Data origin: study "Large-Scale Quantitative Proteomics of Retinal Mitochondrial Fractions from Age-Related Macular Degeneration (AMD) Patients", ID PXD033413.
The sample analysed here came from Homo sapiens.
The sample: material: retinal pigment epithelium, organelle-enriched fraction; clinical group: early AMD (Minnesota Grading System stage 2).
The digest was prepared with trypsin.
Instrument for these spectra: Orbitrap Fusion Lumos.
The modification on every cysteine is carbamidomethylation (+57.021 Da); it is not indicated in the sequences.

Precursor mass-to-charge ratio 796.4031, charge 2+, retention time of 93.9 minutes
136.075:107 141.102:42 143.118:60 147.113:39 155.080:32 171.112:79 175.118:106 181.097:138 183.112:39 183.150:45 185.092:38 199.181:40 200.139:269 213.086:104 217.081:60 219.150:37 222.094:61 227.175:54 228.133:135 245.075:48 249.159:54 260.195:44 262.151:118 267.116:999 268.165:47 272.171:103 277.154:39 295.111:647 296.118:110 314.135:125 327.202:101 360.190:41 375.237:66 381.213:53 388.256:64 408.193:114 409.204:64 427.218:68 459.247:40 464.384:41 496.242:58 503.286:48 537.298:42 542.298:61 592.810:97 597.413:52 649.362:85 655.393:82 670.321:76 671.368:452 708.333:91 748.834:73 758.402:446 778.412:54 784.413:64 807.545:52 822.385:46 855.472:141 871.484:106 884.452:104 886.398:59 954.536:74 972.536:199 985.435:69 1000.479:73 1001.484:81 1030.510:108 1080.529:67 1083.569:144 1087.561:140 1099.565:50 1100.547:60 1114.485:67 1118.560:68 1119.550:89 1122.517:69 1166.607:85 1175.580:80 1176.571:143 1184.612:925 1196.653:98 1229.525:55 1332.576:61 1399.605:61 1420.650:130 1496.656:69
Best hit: MYLPDTLSPADQLK (0.99)
Chemical formula: C71H114N16O23S | Error: -2.9 ppm | Share of listed intensity explained: 54% | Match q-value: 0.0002 | From protein: Mitochondrial proton/calcium exchanger protein (LETM1, O95202) | Protein positions: 421-434 | Precursor neutral mass: 1590.792 Da | Residues the ladder does not order: M1-Y2, P9-A10
Explained peaks:
147.113 → y1
260.195 → y2
388.256 → y3
503.286 → y4
671.368 → y6
758.402 → y7
871.484 → y8
972.536 → y9
1087.561 → y10
1184.612 → y11
592.810 → y11++
649.362 → y12++
295.111 → b2
408.193 → b3
954.536 → y9-H2O
1166.607 → y11-H2O
1000.479 → b9-H2O
267.116 → a2
185.092 → SP internal
213.086 → PD internal
217.081 → DT internal
249.159 → YL-CO internal
277.154 → YL internal
314.135 → PDT internal
427.218 → LPDT internal
136.075 → imm(Y)
1001.484 → b9-H2O iso1